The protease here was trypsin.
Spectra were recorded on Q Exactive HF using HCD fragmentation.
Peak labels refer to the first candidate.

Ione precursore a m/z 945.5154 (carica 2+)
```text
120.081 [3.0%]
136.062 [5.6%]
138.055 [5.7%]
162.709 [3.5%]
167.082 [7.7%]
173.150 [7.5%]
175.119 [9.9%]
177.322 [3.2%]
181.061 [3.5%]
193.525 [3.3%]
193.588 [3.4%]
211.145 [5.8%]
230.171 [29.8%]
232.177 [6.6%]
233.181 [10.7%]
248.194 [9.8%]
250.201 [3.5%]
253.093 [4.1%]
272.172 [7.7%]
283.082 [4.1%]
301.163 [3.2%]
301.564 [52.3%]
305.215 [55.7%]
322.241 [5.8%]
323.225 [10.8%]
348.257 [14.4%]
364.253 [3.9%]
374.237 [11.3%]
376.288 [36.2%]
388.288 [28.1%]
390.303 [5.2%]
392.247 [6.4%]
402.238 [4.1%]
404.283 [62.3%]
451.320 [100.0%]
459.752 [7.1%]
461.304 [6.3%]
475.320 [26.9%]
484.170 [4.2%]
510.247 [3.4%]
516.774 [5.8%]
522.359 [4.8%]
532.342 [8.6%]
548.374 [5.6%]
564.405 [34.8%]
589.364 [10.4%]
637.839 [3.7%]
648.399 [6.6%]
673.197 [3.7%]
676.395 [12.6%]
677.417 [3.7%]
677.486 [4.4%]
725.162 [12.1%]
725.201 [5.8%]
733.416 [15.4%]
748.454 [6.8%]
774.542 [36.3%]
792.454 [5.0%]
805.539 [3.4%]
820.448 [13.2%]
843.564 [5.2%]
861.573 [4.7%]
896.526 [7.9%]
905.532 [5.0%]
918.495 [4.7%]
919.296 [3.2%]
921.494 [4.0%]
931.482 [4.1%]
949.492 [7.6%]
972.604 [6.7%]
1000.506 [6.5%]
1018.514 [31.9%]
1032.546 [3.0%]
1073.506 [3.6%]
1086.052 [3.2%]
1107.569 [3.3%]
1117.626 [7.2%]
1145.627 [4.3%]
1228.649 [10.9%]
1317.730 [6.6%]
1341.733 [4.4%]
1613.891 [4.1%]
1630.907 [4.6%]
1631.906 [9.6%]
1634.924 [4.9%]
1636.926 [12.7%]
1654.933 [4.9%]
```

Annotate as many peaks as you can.
451.32 (y1 +K(tmtpro)), 564.41 (y2 +L), 677.49 (y3 +L), 774.54 (y4 +P), 404.28 (b1 +(tmtpro)-V), 475.32 (b2 +A), 532.34 (b3 +G), 589.36 (b4 +G), 676.40 (b5 +S), 733.42 (b6 +G), 820.45 (b7 +S), 949.49 (b8 +E), 843.56 (y5-H3PO4), 972.60 (y6-H3PO4), 1317.73 (y11-H3PO4), 931.48 (b8-H2O), 1018.51 (b9-H3PO4), 1228.65 (b11-H3PO4), 1341.73 (b12-H3PO4), 376.29 (a1), 648.40 (a5), 792.45 (a7), 921.49 (a8), 896.53 (parent-H3PO4++), 211.15 (PL internal), 305.22 (intact tag)

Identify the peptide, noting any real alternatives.
(tmtpro)-VAGGSGSES(ph)PLLK(tmtpro)
Estimated confidence: confident, 99%
Also possible: none

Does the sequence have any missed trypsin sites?
No site was missed.

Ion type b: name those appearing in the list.
b1, b2, b3, b4, b5, b6, b7 and b8.

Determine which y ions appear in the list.
y1, y2, y3 and y4.

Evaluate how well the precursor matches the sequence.
The theoretical value, m/z 945.5151, yields a relative error of +0.3 ppm.